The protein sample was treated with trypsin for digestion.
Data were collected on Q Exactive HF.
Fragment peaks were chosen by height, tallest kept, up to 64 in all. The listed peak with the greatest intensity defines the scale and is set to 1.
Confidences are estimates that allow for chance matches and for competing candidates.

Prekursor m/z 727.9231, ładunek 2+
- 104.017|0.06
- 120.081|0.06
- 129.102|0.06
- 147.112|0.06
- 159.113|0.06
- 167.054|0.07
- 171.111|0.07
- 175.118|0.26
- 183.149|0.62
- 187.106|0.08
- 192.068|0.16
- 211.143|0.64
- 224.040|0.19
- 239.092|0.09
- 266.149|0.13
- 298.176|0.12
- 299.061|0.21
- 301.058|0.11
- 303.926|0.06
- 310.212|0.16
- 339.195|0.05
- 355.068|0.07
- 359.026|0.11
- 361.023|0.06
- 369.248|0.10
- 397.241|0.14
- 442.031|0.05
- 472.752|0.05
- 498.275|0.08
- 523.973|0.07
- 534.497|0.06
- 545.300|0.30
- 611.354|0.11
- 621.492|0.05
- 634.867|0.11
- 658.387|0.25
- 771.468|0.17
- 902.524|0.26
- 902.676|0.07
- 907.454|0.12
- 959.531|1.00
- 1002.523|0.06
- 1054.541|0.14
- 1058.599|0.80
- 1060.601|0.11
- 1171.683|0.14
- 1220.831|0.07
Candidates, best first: {"VSPIVGMLIGVVDR": "high"}
Mods: none; Matched intensity: 68%; Neutral mass: 1453.832 Da
Explained peaks:
y9: 959.531
y10: 1058.599
int PI: 211.143
int PI-CO: 183.149
y5: 545.300
y1: 175.118
y6: 658.387
y7: 771.468
int PIV: 310.212
y11: 1171.683
b4: 397.241
b3-H2O: 266.149
int SPI: 298.176
int PIVGML: 611.354
y12++: 634.867
a4: 369.248
int PIVGM: 498.275
b2: 187.106
int IG: 171.111
a2: 159.113